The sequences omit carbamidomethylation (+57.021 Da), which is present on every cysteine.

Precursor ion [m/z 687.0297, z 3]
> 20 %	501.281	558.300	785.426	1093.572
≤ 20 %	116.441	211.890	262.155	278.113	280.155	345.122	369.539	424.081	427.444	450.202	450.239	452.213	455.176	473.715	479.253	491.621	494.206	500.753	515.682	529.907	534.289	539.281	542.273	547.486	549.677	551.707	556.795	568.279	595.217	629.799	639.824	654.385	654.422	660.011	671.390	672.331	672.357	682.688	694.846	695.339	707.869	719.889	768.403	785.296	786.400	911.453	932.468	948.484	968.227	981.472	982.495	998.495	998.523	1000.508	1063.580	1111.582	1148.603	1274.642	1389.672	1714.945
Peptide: [Formyl]-ANMPDKIISLYNIGPAASR
Confidence: 0.80
Neutral mass: 2058.067 Da
Annotated peaks: {"YN internal": 278.113, "b3": 345.122, "y5": 501.281, "y6": 558.300, "PDKIIS internal": 654.385, "y7": 671.390, "b12++": 694.846, "y8-NH3": 768.403, "y8": 785.426, "b8": 911.453, "y9": 948.484, "b9-NH3": 981.472, "b9": 998.495, "b10-H2O": 1093.572, "b10": 1111.582, "y11": 1148.603, "b11": 1274.642, "y16": 1714.945}

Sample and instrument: Digestion was done with trypsin. Tandem mass spectra were obtained on timsTOF Pro by means of CID fragmentation.